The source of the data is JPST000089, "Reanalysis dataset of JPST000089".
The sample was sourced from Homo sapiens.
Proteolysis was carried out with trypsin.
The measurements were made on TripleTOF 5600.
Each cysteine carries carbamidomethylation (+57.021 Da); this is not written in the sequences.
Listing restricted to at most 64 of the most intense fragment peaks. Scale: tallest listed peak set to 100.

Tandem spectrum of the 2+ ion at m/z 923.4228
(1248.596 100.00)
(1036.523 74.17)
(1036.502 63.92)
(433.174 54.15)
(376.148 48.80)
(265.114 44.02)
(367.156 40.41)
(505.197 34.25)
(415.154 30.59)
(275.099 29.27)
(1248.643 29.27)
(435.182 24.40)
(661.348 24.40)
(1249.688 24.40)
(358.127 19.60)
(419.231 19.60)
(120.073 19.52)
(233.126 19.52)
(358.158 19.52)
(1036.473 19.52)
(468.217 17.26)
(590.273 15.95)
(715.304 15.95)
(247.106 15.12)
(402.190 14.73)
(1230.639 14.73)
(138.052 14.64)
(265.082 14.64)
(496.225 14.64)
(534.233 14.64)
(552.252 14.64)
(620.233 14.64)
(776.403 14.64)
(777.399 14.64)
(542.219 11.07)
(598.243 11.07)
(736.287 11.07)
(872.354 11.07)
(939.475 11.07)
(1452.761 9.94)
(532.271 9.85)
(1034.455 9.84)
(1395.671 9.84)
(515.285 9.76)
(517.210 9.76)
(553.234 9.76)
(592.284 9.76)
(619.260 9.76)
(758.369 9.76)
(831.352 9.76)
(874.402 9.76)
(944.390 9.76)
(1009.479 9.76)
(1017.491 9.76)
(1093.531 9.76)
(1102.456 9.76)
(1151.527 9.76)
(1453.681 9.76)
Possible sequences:
1) EYTGFPDPYDELNTGK (highly likely, 90%)
Modifications: none
Calculated mass: 1844.8105 Da
Mass error: +11.1 ppm
Explained intensity: 39%
Backbone bonds with an ion: 6 of 15
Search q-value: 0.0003
Annotation:
mz,ion
1248.596,y11
1036.502,y9
433.174,b4-18
376.148,b3-18
265.114,a2
505.197,int. PYDE
275.099,b2-18
661.348,y6
419.231,y4
598.243,b5
1395.671,y12
515.285,y5-17
758.369,y7-18
1151.527,y10